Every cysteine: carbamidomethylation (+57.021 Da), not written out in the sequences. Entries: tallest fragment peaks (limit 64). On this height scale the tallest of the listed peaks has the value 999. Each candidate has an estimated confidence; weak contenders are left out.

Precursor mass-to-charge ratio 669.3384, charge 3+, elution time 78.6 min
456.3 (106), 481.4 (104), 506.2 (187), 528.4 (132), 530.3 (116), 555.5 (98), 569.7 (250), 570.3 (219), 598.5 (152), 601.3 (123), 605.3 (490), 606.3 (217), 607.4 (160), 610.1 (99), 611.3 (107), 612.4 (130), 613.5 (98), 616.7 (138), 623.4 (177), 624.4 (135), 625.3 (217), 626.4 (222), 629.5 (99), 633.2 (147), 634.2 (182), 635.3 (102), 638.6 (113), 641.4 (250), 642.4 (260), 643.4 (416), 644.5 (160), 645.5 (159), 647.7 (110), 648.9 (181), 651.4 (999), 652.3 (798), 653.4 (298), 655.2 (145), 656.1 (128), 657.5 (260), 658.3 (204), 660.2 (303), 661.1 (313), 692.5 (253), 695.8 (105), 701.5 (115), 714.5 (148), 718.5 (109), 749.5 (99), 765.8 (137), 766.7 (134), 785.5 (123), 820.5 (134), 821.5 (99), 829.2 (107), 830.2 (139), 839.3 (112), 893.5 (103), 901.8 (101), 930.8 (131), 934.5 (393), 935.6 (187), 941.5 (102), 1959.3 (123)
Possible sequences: unidentified
Precursor neutral mass: 2004.993 Da

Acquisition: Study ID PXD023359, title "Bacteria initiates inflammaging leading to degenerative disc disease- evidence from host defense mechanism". Source species: Homo sapiens. Sample details: clinical group: herniated disc. Cleaved with trypsin. Instrument = LTQ Orbitrap Velos; fragmentation = CID. Low-resolution MS/MS; allow 0.5 m/z on fragment masses.